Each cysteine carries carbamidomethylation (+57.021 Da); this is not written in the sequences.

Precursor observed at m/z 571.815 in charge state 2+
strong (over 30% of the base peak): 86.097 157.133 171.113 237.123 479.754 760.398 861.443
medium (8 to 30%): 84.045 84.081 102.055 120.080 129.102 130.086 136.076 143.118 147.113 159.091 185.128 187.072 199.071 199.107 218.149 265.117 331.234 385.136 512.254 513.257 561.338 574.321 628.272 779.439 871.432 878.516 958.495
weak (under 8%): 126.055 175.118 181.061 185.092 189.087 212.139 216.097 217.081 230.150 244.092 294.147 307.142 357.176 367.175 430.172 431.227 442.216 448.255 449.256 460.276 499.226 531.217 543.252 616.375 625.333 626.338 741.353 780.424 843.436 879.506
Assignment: LAPTWNELAK (very strong)
Modifications: none; Cleavages seen: 8 of 9; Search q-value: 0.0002; Residues the ladder does not order: L1-A2
Interpreted peaks: 147.113 y1; 218.149 y2; 331.234 y3; 460.276 y4; 574.321 y5; 760.398 y6; 861.443 y7; 431.227 y7^2; 958.495 y8; 479.754 y8^2; 185.128 b2; 129.102 y1-18; 130.086 y1-17; 843.436 y7-18; 157.133 a2; 171.113 int PT-28; 199.107 int PT; 216.097 int NE-28; 244.092 int NE; 357.176 int NEL; 430.172 int WNE; 499.226 int PTWN; 531.217 int TWNE; 543.252 int WNEL; 628.272 int PTWNE; 741.353 int PTWNEL; 84.045 immonium E-18; 84.081 immonium K-17; 86.097 immonium L/I; 102.055 immonium E; 159.091 immonium W

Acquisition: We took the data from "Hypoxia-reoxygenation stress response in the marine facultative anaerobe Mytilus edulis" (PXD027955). Species: Mytilus edulis. The sample: material: digestive gland mitochondria; extract: phosphoprotein enrichment; treatment: hypoxia-reoxygenation (10 min anoxia, 15 min reoxygenation). The enzyme used for digestion was trypsin. Recorded on Q Exactive.